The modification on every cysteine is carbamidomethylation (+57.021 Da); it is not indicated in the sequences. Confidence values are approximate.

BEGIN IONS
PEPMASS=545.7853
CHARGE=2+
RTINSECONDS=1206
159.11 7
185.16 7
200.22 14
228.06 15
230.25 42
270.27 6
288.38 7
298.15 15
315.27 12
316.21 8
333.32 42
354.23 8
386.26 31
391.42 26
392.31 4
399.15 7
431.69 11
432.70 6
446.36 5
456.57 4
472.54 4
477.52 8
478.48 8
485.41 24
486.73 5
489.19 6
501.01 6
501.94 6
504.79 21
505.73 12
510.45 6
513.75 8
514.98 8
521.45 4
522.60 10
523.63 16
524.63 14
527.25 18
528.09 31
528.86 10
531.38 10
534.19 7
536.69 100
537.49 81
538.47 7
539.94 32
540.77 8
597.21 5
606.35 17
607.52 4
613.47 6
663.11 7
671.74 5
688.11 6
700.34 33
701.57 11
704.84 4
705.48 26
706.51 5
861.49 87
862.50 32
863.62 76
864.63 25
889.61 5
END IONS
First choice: NLYSQVRPN
ID confidence: confident
Modifications: none; Elemental formula: C47H75N15O15; Mass error: -0.6 ppm; Intensity explained: 52%; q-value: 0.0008; Measured neutral mass: 1089.556 Da; Termini: one end was not made by the enzyme; Stretches of unproven order: N1-L2, P8-N9
Labelled peaks:
  200.22 a2
  228.06 b2
  230.25 y2
  386.26 y3
  391.42 b3
  392.31 b3 iso1
  478.48 b4
  485.41 y4
  536.69 precursor-H2O(2+)
  606.35 b5
  607.52 b5 iso1
  613.47 y5
  700.34 y6
  705.48 b6
  706.51 b6 iso1
  861.49 b7
  862.50 b7 iso1
  863.62 y7
  864.63 y7 iso1

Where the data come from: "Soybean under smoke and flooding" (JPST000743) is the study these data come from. The sample: organism: Glycine max. The digest was prepared with trypsin. Acquisition was done on LTQ Orbitrap. Fragments were measured at unit resolution, so match them within 0.5 m/z.